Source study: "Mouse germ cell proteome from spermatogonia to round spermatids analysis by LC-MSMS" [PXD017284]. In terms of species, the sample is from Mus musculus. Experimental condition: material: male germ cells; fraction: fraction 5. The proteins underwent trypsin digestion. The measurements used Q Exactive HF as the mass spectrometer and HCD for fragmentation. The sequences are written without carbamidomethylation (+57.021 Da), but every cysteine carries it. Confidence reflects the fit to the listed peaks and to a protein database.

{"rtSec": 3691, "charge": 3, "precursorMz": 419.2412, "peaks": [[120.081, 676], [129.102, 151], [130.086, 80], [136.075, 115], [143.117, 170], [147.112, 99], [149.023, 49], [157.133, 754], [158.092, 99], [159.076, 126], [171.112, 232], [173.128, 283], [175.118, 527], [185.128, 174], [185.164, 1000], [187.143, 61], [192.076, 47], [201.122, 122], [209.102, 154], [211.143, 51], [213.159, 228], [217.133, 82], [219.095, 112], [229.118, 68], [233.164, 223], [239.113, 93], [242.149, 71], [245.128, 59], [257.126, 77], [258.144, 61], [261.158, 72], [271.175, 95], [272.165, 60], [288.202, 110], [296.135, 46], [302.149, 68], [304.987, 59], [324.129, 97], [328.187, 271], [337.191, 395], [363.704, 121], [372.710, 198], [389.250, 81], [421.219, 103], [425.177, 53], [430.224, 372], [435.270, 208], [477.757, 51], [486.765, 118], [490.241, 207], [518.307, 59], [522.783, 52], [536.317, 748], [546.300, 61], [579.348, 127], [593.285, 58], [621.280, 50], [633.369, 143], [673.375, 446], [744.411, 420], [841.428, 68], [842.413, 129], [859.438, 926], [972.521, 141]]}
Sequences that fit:
1. IVALN(deam)AHTFLR (almost certain)
Modified residues: deamidation on N5; Elemental formula: C58H94N16O15; Calculated mass: 1254.7085 Da; Error: -5.3 ppm; Share of listed intensity explained: 79%; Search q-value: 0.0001; Residues whose order the peaks leave open: I1-V2
Explained peaks: [(120.081, "imm(F)"), (143.117, "int. VA-CO"), (157.133, "int. AL-CO"), (158.092, "y1-NH3"), (171.112, "int. VA"), (175.118, "y1"), (185.128, "int. AL"), (185.164, "a2"), (201.122, "int. LN(deam)-CO"), (209.102, "int. AH"), (213.159, "b2"), (229.118, "int. LN(deam)"), (233.164, "int. FL-CO"), (239.113, "int. HT"), (261.158, "int. FL"), (271.175, "y2-NH3"), (288.202, "y2"), (324.129, "int. N(deam)AH"), (328.187, "y5-H2O²⁺"), (337.191, "y5²⁺"), (363.704, "y6-H2O²⁺"), (372.710, "y6²⁺"), (421.219, "y7-H2O²⁺"), (425.177, "int. N(deam)AHT"), (430.224, "y7²⁺"), (435.270, "y3"), (477.757, "y8-H2O²⁺"), (486.765, "y8²⁺"), (518.307, "y4-H2O"), (536.317, "y4"), (673.375, "y5"), (744.411, "y6"), (841.428, "y7-H2O"), (842.413, "y7-NH3"), (859.438, "y7"), (972.521, "y8")]